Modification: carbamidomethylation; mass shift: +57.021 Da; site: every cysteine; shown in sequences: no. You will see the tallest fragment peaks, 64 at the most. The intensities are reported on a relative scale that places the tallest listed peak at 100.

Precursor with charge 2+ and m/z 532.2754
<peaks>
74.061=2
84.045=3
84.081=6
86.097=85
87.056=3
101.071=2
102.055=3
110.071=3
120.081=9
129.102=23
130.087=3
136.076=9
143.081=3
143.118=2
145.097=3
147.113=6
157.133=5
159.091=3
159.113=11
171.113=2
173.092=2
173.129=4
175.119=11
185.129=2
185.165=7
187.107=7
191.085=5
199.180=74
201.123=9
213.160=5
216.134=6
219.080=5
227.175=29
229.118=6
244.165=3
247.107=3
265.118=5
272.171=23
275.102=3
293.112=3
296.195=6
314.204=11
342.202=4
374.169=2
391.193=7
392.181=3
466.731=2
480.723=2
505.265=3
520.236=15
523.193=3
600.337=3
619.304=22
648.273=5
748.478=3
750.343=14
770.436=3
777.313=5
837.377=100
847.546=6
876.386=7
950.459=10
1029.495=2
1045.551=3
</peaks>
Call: LLSMVESER, very strong
Elemental formula: C44H78N12O16S
Error: -1.6 ppm
Share of listed intensity explained: 66%
Protein: SH3 domain-containing protein 2 (SH3P2, Q8VWF1)
Residues: 230-238
Species: Arabidopsis thaliana
Neutral mass: 1062.536 Da
Stretches of unproven order: S7-E8
Fragment matches:
imm. E-H2O: 84.045
imm. L/I: 86.097
imm. E: 102.055
int(LS-CO): 173.129
y(1): 175.119
int(SM-CO): 191.085
a(2): 199.180
int(LS): 201.123
int(SM): 219.080
b(2): 227.175
int(VE): 229.118
b(3)-H2O: 296.195
b(3): 314.204
y(3)-NH3: 374.169
y(3): 391.193
y(8)-H2O^2: 466.731
y(4): 520.236
y(5): 619.304
y(6): 750.343
y(7): 837.377
y(8): 950.459

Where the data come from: Species of origin: Arabidopsis thaliana. The sample: strain: Col-0; material: root; treatment: biotin 150 µM, 1 h; extract: streptavidin pull-down of biotinylated proteins. Proteins were subjected to digestion with trypsin. The peptides were measured on Q Exactive HF. Where isotope peaks gave a fragment's charge, it was converted to its singly charged m/z.